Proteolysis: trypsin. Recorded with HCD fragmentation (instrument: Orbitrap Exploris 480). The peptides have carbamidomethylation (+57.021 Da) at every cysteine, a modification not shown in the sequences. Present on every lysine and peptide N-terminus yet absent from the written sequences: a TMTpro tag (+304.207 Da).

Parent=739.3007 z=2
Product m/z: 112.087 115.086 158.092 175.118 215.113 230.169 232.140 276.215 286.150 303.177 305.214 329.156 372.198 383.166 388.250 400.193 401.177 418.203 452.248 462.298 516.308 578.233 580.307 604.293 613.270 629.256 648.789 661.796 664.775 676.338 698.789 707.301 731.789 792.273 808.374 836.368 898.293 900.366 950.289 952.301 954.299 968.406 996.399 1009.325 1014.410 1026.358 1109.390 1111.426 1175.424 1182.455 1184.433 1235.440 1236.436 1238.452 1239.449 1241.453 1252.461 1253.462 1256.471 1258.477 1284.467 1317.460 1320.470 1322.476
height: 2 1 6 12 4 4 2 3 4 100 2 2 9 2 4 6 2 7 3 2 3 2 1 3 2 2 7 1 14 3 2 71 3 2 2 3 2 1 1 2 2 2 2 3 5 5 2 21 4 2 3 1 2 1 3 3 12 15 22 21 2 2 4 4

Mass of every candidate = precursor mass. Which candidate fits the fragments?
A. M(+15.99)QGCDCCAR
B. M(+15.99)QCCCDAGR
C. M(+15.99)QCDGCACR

M(+15.99)QCCCDAGR, candidate B.

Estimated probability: 0.99
Identified fragments:
- immonium R-NH3, 112.09
- y1-NH3, 158.09
- y1, 175.12
- y2-NH3, 215.11
- y2, 232.14
- y3-NH3, 286.15
- y3, 303.18
- cleaved tag, 305.21
- y4-H2O, 400.19
- y4-NH3, 401.18
- y4, 418.20
- b1, 452.25
- b2-CH4SO, 516.31
- y5, 578.23
- b2, 580.31
- b3-CH4SO, 676.34
- precursor-CH4SO 2+, 707.30
- b4-CH4SO, 836.37
- y7, 898.29
- b4, 900.37
- b5-CH4SO, 996.40
- y8-NH3, 1009.33
- y8, 1026.36
- b6-CH4SO, 1111.43
- b6, 1175.42
- b7-CH4SO, 1182.46